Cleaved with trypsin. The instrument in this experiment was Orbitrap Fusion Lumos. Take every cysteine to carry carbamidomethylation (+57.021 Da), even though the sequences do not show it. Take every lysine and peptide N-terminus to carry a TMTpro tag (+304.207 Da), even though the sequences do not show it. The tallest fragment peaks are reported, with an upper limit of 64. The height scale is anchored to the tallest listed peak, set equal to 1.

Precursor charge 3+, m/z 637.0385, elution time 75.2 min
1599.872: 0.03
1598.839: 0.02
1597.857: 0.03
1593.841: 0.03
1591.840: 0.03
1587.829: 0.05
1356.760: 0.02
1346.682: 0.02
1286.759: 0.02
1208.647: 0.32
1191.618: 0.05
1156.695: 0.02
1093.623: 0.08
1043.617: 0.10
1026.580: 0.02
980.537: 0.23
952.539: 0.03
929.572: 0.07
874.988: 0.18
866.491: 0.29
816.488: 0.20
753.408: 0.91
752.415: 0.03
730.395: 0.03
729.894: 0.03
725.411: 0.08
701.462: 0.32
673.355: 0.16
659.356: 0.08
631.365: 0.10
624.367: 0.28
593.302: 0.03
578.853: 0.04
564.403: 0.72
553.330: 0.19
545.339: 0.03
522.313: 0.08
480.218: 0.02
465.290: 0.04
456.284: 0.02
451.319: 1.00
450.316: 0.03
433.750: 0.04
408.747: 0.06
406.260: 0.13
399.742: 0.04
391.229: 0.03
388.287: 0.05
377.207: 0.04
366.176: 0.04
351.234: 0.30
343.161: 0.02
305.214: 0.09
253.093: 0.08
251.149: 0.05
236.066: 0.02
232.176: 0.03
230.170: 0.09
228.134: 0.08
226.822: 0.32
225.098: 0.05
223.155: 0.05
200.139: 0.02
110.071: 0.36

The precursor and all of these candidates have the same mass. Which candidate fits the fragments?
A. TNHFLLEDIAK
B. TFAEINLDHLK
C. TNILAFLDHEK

Best fit: B

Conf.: firm
Explained peaks: 110.071 imm. H, 200.139 int(IN-CO), 223.155 int(HL-CO), 225.098 int(DH-CO), 228.134 int(IN), 251.149 int(HL), 253.093 int(DH), 305.214 whole tag, 343.161 int(NLD), 351.234 y3++, 366.176 int(LDH), 399.742 y4-H2O++, 406.260 b1+, 408.747 y4++, 451.319 y1+, 456.284 y5-H2O++, 465.290 y5++, 480.218 int(NLDH), 522.313 y6++, 553.330 b2+, 564.403 y2+, 578.853 y7++, 624.367 b3+, 631.365 precursor-NH3+++, 673.355 b9++, 701.462 y3+, 725.411 a4+, 729.894 b10++, 730.395 b10++ isotope, 753.408 b4+, 816.488 y4+, 866.491 b5+, 929.572 y5+, 952.539 a6+, 980.537 b6+, 1026.580 y6-NH3+, 1043.617 y6+, 1093.623 b7+, 1156.695 y7+, 1191.618 b8-NH3+, 1208.647 b8+